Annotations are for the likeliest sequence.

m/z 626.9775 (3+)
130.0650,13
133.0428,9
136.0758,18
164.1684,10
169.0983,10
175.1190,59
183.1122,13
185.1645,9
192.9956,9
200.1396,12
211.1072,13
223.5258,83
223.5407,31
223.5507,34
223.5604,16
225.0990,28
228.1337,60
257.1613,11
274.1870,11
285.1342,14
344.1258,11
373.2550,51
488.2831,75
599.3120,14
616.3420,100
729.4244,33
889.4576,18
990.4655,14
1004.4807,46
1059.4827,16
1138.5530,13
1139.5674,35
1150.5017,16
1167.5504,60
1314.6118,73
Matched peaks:
m/z 175.1190: y1 +R
m/z 274.1870: y2 +V
m/z 373.2550: y3 +V
m/z 488.2831: y4 +D
m/z 616.3420: y5 +Q
m/z 729.4244: y6 +L
m/z 889.4576: y7 +C[Carbamidomethyl]
m/z 1004.4807: y8 +D
m/z 1167.5504: y9 +Y
m/z 1314.6118: y10 +F
m/z 228.1337: b2 +IN
m/z 990.4655: b8
m/z 1150.5017: b9 +C[Carbamidomethyl]
m/z 257.1613: y2-NH3
m/z 599.3120: y5-NH3
m/z 211.1072: b2-NH3
m/z 200.1396: a2
m/z 225.0990: internal SH
m/z 285.1342: internal HF
m/z 133.0428: C(cam) immonium
m/z 136.0758: Y immonium
Ranking:
- INISHFYDC[Carbamidomethyl]LQDVVR [99%]
Mods: carbamidomethylation on C9
Formula: C83H127N23O25S
Precursor error: +0.7 ppm
Matched intensity: 71%
Bonds covered: 11 of 14
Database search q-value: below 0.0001
From protein: Vesicle-fusing ATPase (KK1_020505, A0A151UAB9)
Residues: 715-729
Organism: Cajanus cajan
Order not fixed by the main ion series: I1-N2, I3-H5

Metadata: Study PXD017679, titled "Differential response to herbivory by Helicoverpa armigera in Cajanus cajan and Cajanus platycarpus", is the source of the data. Sampled organism(s): Cajanus cajan. The sample: material: leaf. The protease here was trypsin. MS/MS acquired on Q Exactive HF.